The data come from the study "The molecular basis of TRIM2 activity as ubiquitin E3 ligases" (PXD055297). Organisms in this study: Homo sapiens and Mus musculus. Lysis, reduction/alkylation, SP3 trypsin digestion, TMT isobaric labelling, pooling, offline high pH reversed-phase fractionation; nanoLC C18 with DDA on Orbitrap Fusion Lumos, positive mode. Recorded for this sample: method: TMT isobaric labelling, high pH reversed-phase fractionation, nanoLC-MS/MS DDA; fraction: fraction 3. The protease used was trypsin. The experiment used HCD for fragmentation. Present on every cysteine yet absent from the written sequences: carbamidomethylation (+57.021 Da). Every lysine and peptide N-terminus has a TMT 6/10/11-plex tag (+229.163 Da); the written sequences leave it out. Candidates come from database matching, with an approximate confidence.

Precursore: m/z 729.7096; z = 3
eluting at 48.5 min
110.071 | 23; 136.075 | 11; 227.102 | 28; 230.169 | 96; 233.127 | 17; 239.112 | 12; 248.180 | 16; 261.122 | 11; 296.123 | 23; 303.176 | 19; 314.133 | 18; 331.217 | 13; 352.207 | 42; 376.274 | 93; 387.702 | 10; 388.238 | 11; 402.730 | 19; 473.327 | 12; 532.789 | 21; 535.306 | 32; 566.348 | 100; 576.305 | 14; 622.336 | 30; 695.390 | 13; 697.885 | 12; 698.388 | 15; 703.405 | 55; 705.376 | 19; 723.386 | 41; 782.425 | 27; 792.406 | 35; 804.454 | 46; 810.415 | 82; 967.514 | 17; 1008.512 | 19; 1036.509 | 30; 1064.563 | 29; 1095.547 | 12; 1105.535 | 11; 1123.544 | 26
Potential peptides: {"TGFSTSPESPYTHW[Trp->Kynurenin]K": 0.90}
Mass error: +0.9 ppm; Share of listed intensity explained: 93%; Bond coverage: 13 of 14; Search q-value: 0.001; Residues the ladder does not order: P7-E8
Peak assignments: 376.274 is y1 | 566.348 is y2 | 703.405 is y3 | 352.207 is y3 2+ | 804.454 is y4 | 402.730 is y4 2+ | 967.514 is y5 | 1064.563 is y6 | 532.789 is y6 2+ | 576.305 is y7 2+ | 331.217 is b1 | 388.238 is b2 | 535.306 is b3 | 622.336 is b4 | 723.386 is b5 | 810.415 is b6 | 1036.509 is b8 | 1123.544 is b9 | 705.376 is b5-H2O | 792.406 is b6-H2O | 1105.535 is b9-H2O | 695.390 is a5 | 782.425 is a6 | 1008.512 is a8 | 1095.547 is a9 | 227.102 is int(PE) | 233.127 is int(PY-CO) | 239.112 is int(TH) | 261.122 is int(PY) | 296.123 is int(SPE-H2O) | 314.133 is int(SPE) | 110.071 is imm. H | 136.075 is imm. Y | 230.169 is whole tag